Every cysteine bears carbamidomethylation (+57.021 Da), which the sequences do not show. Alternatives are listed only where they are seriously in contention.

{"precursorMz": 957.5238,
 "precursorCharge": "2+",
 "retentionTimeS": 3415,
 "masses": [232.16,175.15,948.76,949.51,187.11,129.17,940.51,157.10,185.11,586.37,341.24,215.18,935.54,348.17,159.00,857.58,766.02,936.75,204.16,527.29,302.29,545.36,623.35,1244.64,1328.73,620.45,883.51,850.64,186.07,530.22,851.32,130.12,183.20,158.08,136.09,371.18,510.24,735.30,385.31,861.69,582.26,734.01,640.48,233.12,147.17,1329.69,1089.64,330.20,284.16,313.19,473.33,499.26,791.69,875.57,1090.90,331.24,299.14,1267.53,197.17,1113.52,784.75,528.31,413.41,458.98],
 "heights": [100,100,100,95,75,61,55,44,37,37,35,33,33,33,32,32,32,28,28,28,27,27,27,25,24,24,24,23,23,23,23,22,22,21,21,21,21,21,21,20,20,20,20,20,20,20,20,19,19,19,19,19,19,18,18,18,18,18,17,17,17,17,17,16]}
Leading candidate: AIRGELANLSSSEIAAGVR
Match confidence: firm
Elemental formula: C80H140N26O28; Error: +0.0 ppm; Matched intensity: 38%; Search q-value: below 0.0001; Protein match: Triosephosphate isomerase (tpiA, A0QWW4); Residues: 194-212; Species: Mycolicibacterium smegmatis; Observed mass: 1913.033 Da
Fragment ions:
m/z 175.15: y1
m/z 331.24: y3
m/z 473.33: y5
m/z 586.37: y6
m/z 1089.64: y11
m/z 545.36: y11^2
m/z 185.11: b2
m/z 341.24: b3
m/z 527.29: b5
m/z 640.48: b6
m/z 1328.73: b13
m/z 385.31: y4-NH3
m/z 510.24: b5-NH3
m/z 623.35: b6-NH3
m/z 157.10: a2
m/z 499.26: a5
m/z 313.19: y3-H2O or a3
m/z 948.76: p-H2O^2
m/z 949.51: p-NH3^2
m/z 1329.69: b13 M+1

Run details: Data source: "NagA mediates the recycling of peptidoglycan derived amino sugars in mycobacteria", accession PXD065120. Species of origin: Mycolicibacterium smegmatis. Peptides were produced with trypsin as the protease. Measurements were performed with Orbitrap Fusion as the instrument. Fragment masses are of low resolution, good to about 0.5 m/z.